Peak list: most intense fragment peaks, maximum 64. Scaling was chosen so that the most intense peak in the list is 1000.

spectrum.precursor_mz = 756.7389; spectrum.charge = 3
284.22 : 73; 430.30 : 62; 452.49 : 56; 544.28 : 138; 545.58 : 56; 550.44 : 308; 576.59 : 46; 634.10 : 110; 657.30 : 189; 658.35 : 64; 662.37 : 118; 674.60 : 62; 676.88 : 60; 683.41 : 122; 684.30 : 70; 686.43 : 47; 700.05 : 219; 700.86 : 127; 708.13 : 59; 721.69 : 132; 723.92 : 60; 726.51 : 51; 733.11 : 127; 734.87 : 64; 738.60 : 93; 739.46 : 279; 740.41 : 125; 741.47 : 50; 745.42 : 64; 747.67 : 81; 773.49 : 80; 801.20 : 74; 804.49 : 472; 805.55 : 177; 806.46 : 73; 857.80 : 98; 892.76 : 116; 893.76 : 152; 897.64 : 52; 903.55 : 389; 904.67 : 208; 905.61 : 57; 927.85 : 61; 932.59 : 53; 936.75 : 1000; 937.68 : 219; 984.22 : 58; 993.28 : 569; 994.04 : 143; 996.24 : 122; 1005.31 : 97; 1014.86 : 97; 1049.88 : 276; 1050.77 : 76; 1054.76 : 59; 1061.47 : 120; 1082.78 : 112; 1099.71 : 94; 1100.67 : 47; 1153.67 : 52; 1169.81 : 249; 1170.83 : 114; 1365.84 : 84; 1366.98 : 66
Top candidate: GLLISAIRDN(deam)DPVVFLEHMK, probability 95%
Formula: C102H166N26O30S
Precursor mass error: -1.6 ppm
Share of listed intensity explained: 65%
Bond coverage: 14 of 19
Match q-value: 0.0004
Source protein: Pyruvate dehydrogenase E1 component subunit beta (pdhB, P21882)
Location: 156-175
Taxon: Bacillus subtilis
Precursor neutral mass: 2267.195 Da
Fragment annotation:
936.75  y(16)++
993.28  y(17)++
804.49  y(6)+
903.55  y(7)+
550.44  y(9)++
1049.88  y(18)++
1169.81  b(11)+
904.67  y(7)+ isotope
657.30  y(5)+
805.55  y(6)+ isotope
544.28  y(4)+
733.11  b(14)++
996.24  b(18)++
683.41  b(13)++
1061.47  b(19)++
662.37  y(17)+++
1170.83  b(11)+ isotope
634.10  b(12)++
857.80  y(14)++
1099.71  y(9)+
1365.84  b(13)+
801.20  y(13)++
284.22  b(3)+
1366.98  b(13)+ isotope
658.35  y(5)+ isotope
674.60  b(13)-H2O++
723.92  b(14)-H2O++
1054.76  b(10)+
984.22  y(17)-H2O++
452.49  y(7)++
1100.67  y(9)+ isotope

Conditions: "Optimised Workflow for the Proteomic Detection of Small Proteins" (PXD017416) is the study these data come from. The biological source of the sample is Bacillus subtilis subsp. subtilis str. 168. The protease here was trypsin. The peptide ions were fragmented by CID. Low-resolution MS/MS; allow 0.5 m/z on fragment masses.